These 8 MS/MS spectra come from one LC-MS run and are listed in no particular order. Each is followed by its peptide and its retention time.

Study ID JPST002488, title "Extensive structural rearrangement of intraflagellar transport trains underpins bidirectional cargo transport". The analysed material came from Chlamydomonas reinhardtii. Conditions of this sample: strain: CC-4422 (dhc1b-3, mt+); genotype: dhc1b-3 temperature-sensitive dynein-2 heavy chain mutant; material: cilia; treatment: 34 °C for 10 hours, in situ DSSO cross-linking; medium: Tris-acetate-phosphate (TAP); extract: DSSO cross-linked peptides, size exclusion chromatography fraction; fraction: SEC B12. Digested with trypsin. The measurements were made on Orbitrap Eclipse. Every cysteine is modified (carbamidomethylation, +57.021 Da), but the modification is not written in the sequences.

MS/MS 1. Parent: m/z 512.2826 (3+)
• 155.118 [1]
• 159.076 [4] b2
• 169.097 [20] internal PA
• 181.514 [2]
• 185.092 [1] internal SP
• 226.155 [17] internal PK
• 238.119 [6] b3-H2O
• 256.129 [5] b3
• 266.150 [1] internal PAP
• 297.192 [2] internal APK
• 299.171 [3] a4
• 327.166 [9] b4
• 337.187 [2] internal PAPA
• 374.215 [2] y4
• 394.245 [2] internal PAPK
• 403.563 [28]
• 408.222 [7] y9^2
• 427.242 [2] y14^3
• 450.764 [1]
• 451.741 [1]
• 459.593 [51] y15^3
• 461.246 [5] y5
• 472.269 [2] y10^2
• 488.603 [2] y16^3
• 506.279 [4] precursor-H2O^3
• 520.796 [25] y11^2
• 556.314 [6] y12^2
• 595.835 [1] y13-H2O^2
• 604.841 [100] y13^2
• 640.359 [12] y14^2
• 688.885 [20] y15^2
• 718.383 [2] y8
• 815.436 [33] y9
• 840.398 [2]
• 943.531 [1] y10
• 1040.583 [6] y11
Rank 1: ASPAPAPKPGSISGAAR - high
Recorded at 24.5 min

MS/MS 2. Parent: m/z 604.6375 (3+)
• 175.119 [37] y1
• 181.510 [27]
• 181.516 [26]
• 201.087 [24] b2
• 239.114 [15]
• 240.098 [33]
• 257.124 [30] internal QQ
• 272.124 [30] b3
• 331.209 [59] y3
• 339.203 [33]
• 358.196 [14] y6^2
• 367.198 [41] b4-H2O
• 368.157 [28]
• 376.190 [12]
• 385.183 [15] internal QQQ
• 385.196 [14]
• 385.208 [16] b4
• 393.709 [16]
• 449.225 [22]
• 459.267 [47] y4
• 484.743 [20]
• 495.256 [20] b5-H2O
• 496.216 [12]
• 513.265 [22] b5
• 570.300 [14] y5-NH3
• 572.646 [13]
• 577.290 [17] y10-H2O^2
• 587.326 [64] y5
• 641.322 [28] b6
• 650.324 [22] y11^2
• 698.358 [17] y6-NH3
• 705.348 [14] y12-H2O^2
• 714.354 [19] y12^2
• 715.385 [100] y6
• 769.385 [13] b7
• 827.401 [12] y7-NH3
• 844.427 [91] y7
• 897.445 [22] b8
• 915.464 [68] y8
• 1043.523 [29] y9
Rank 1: EAALQQQQAEQQQGVR - high
Recorded at 26.3 min

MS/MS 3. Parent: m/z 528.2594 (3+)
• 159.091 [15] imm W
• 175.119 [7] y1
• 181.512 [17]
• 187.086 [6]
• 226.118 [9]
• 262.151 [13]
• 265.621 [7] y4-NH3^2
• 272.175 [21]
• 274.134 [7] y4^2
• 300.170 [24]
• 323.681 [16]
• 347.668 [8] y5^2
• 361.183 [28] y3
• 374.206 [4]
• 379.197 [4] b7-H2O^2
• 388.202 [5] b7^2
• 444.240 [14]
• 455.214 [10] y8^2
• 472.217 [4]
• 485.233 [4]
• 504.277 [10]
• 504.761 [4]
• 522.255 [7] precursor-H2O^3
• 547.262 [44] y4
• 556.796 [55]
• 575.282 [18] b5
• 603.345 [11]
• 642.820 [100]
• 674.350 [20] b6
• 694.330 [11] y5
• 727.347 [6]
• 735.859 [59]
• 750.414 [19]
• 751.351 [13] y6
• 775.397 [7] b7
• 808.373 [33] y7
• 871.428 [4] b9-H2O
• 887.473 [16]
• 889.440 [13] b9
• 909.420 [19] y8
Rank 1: SPKDFVTGGFWGER - high
Recorded at 55.0 min

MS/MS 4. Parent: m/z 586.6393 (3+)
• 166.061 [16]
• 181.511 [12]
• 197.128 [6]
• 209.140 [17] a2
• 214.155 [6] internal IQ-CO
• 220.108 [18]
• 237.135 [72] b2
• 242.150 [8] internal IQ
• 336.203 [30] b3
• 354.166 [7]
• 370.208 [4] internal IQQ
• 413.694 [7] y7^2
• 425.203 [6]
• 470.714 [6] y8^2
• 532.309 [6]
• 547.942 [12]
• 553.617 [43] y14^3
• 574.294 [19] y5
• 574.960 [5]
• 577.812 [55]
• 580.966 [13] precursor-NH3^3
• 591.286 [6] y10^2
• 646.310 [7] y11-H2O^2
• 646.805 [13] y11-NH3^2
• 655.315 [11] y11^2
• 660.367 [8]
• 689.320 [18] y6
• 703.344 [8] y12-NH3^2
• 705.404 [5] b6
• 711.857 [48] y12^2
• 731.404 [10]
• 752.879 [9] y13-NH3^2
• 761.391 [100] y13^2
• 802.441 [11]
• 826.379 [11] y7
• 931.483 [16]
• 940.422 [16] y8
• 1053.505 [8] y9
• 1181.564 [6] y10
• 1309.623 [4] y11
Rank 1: VHVIQQINHDGEVNR - high
Recorded at 24.6 min

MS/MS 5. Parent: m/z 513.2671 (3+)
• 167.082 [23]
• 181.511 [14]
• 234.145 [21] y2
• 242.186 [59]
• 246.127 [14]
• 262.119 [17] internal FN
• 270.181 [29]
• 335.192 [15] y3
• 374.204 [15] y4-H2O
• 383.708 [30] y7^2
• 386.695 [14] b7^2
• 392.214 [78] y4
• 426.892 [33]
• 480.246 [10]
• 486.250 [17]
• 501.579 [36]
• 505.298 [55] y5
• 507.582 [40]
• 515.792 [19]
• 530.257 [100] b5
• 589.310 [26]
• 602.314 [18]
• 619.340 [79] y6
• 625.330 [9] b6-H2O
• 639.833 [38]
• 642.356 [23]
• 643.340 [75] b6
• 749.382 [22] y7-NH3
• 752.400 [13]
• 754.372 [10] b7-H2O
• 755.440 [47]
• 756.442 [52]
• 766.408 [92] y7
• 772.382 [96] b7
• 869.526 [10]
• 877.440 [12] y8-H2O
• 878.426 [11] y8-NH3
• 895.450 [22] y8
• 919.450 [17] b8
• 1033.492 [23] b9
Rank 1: KANTDLEFNLGTSK - high
Recorded at 40.4 min

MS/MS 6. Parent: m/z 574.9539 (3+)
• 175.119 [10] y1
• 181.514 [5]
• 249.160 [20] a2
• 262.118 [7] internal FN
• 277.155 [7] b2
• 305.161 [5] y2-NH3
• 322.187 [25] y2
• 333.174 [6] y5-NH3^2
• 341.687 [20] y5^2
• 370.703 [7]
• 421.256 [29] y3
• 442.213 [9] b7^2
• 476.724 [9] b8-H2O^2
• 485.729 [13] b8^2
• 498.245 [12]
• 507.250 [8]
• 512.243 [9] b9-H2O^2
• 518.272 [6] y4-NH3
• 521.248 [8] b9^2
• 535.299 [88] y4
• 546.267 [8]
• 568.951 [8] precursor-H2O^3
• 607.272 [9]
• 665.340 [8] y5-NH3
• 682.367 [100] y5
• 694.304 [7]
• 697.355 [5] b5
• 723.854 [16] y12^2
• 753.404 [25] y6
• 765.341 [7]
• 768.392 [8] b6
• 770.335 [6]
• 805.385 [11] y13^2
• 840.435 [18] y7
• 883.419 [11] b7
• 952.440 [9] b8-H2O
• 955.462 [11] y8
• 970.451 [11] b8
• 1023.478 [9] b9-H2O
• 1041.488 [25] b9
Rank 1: LYKEYADSAFNVFR - high
Recorded at 56.9 min

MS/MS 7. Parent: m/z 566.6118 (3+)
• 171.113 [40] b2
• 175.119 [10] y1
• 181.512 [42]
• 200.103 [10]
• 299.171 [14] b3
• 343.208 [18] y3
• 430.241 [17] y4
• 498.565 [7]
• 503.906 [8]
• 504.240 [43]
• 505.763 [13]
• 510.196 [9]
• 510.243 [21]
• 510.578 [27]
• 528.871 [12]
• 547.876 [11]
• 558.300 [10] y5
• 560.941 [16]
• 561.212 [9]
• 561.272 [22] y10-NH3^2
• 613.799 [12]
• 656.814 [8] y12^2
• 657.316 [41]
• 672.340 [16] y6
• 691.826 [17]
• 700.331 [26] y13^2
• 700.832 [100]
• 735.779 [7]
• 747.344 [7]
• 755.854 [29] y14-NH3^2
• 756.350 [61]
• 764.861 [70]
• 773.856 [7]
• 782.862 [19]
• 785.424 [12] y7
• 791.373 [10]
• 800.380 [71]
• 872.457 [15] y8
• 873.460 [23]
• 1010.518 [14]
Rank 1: VAQSSSEHSLNQSPAR - high
Recorded at 16.9 min

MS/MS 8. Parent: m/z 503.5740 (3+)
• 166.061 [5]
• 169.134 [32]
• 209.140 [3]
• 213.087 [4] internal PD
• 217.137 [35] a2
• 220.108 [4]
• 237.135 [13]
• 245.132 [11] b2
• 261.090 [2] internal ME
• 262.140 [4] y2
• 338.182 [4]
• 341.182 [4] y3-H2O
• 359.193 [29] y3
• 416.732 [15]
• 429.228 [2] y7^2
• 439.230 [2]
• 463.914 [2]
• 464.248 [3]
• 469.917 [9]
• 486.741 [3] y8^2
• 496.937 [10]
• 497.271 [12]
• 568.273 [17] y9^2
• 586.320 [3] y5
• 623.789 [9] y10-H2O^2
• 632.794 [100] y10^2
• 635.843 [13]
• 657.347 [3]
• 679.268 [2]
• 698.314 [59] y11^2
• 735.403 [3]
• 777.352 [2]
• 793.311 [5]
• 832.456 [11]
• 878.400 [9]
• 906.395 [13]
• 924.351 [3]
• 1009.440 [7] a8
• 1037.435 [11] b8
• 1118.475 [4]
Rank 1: LMEYDRDNIPDK - high
Recorded at 34.9 min